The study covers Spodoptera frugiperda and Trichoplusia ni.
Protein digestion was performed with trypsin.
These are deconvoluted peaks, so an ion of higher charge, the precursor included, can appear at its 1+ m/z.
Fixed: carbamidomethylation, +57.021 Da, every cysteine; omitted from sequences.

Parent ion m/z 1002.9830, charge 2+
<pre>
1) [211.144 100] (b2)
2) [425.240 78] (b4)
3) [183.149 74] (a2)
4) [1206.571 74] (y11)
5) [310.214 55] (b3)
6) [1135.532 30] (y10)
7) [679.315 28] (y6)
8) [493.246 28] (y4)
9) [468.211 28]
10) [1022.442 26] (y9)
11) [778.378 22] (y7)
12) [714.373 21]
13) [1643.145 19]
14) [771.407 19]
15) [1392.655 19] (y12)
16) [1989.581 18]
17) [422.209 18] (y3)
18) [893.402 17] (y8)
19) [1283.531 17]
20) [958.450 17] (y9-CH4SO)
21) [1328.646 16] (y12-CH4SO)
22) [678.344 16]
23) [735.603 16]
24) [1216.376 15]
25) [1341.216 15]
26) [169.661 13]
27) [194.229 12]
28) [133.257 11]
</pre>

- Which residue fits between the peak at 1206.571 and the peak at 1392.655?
  Difference 186.084, in line with tryptophan (W) (residue mass 186.079).

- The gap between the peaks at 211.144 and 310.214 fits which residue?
  The separation is 99.070, consistent with valine (V) at residue mass 99.068.

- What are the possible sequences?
  * PLVDSTWALEDVGEAM(+15.99)QK - almost certain, 99%

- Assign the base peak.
  That peak, m/z 211.144, is b2: the first 2 residues (PL), charge 1+.

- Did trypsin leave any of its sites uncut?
  Zero.

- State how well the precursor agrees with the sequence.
  The calculated value is m/z 1002.9828, and the resulting error is +0.2 ppm.